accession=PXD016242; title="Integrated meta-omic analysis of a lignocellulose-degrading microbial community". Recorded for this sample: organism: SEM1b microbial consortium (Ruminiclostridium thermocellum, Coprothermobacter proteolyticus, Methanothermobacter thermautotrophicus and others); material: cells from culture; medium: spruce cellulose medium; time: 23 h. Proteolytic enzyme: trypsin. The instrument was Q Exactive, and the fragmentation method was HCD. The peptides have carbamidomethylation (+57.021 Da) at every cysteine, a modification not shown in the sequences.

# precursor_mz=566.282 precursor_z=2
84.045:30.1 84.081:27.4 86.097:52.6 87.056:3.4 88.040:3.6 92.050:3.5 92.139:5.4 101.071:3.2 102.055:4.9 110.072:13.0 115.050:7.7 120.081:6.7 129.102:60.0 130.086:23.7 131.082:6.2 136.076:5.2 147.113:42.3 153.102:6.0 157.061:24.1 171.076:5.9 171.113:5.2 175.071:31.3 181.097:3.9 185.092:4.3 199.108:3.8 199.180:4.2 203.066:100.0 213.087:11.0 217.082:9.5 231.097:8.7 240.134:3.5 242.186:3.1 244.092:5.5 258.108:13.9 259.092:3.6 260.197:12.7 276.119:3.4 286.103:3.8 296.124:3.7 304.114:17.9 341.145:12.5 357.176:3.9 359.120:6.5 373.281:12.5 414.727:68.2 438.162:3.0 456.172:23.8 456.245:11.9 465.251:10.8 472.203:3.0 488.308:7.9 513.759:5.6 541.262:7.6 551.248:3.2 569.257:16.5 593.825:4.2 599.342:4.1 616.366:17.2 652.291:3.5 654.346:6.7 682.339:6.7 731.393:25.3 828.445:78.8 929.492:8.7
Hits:
- SDTPDQDLLK: high
Modified residues: none
Share of listed intensity explained: 83%
Backbone bonds with an ion: 8 of 9
Protein's organism: Acetivibrio thermocellus
Precursor neutral mass: 1130.549 Da
Residues the ladder does not order: S1-D2
Marked peaks:
84.045:30.1[imm(Q-NH3)] 84.081:27.4[imm(K-NH3)] 86.097:52.6[imm(L/I)] 87.056:3.4[unknown] 88.040:3.6[imm(D)] 92.050:3.5[unknown] 92.139:5.4[unknown] 101.071:3.2[imm(Q)] 102.055:4.9[unknown] 110.072:13.0[unknown] 115.050:7.7[unknown] 120.081:6.7[unknown] 129.102:60.0[y1-H2O] 130.086:23.7[y1-NH3] 131.082:6.2[unknown] 136.076:5.2[unknown] 147.113:42.3[y1] 153.102:6.0[unknown] 157.061:24.1[unknown] 171.076:5.9[unknown] 171.113:5.2[int(TP-CO)] 175.071:31.3[a2] 181.097:3.9[int(TP-H2O)] 185.092:4.3[int(PD-CO)] 199.108:3.8[int(TP)] 199.180:4.2[unknown] 203.066:100.0[b2] 213.087:11.0[int(PD)] 217.082:9.5[int(DT)] 231.097:8.7[unknown] 240.134:3.5[unknown] 242.186:3.1[y2-H2O] 244.092:5.5[int(DQ)] 258.108:13.9[unknown] 259.092:3.6[unknown] 260.197:12.7[y2] 276.119:3.4[a3] 286.103:3.8[b3-H2O] 296.124:3.7[unknown] 304.114:17.9[b3] 341.145:12.5[int(PDQ)] 357.176:3.9[int(QDL)] 359.120:6.5[int(DQD)] 373.281:12.5[y3] 414.727:68.2[y7^2] 438.162:3.0[unknown] 456.172:23.8[int(PDQD)] 456.245:11.9[y8-H2O^2] 465.251:10.8[y8^2] 472.203:3.0[int(DQDL)] 488.308:7.9[y4] 513.759:5.6[y9-H2O^2] 541.262:7.6[unknown] 551.248:3.2[unknown] 569.257:16.5[int(PDQDL)] 593.825:4.2[unknown] 599.342:4.1[y5-NH3] 616.366:17.2[y5] 652.291:3.5[unknown] 654.346:6.7[unknown] 682.339:6.7[int(PDQDLL)] 731.393:25.3[y6] 828.445:78.8[y7] 929.492:8.7[y8]